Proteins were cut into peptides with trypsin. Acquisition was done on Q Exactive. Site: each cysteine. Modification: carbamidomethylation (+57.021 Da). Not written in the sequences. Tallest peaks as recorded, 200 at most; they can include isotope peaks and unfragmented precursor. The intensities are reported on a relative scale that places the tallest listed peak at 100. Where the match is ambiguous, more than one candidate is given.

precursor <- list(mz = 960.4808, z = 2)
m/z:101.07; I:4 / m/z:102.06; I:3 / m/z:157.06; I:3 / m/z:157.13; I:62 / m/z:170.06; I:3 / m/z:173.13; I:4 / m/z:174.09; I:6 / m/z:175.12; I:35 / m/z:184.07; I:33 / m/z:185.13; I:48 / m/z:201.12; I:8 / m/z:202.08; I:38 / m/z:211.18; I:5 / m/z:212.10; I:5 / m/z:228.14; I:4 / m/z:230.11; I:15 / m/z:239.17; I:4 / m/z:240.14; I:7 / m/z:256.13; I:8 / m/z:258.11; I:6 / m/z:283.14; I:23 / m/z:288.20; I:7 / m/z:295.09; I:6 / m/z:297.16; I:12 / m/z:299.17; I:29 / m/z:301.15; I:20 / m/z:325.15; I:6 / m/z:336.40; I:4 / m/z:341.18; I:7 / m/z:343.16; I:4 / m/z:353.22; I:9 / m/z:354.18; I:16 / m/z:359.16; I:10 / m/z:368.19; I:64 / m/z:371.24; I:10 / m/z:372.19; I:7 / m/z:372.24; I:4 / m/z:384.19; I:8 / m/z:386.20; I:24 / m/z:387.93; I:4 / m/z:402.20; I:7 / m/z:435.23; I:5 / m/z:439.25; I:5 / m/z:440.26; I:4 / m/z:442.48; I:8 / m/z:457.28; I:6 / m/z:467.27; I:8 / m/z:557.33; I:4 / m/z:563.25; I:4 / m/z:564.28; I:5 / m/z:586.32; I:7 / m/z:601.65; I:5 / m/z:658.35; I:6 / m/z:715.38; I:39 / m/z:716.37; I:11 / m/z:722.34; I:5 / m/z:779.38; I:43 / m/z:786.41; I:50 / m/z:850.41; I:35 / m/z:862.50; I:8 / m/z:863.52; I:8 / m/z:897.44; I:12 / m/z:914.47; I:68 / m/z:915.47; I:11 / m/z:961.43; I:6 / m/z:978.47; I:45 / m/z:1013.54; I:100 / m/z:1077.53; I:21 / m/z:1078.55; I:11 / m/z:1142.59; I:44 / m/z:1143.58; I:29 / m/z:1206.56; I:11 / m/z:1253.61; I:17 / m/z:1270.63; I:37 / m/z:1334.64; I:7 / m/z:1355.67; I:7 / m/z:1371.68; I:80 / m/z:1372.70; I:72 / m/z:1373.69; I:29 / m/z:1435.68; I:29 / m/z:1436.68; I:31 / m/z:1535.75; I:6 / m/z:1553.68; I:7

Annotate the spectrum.
175.12 = y1 +R, 288.20 = y2 +L, 435.23 = y3 +M(ox), 564.28 = y4 +E, 722.34 = y6 +SA, 779.38 = y7 +G, 850.41 = y8 +A, 978.47 = y9 +Q, 1077.53 = y10 +V, 1206.56 = y11 +E, 1334.64 = y12 +Q, 1435.68 = y13 +T, 185.13 = b2 +AI, 299.17 = b3 +N, 386.20 = b4 +S, 586.32 = b6 +VT, 371.24 = y3-CH4SO, 658.35 = y6-CH4SO, 715.38 = y7-CH4SO, 786.41 = y8-CH4SO, 914.47 = y9-CH4SO, 1013.54 = y10-CH4SO, 1142.59 = y11-CH4SO, 1270.63 = y12-CH4SO, 1371.68 = y13-CH4SO, 368.19 = b4-H2O, 467.27 = b5-H2O, 157.13 = a2, 283.14 = int. NSV-H2O, 301.15 = int. NSV, 359.16 = int. TQE, 402.20 = int. NSVT, 101.07 = immonium Q, 102.06 = immonium E, 372.24 = y3-CH4SO 13C, 915.47 = y9-CH4SO 13C, 1372.70 = y13-CH4SO 13C, 1373.69 = y13-CH4SO 13C2, 1436.68 = y13 13C

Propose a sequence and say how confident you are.
#1 AINSVTQEVQAGSAEM(ox)LR, probability 99%

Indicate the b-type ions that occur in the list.
b2, b3, b4 and b6.

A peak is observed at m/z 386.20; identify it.
The signal at m/z 386.20 corresponds to b4, namely the first 4 residues (AINS), charge 1+.

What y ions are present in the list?
y1, y2, y3, y4, y6, y7, y8, y9, y10, y11, y12 and y13.

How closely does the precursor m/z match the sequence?
From the calculated m/z, 960.4782, an error of +2.7 ppm follows.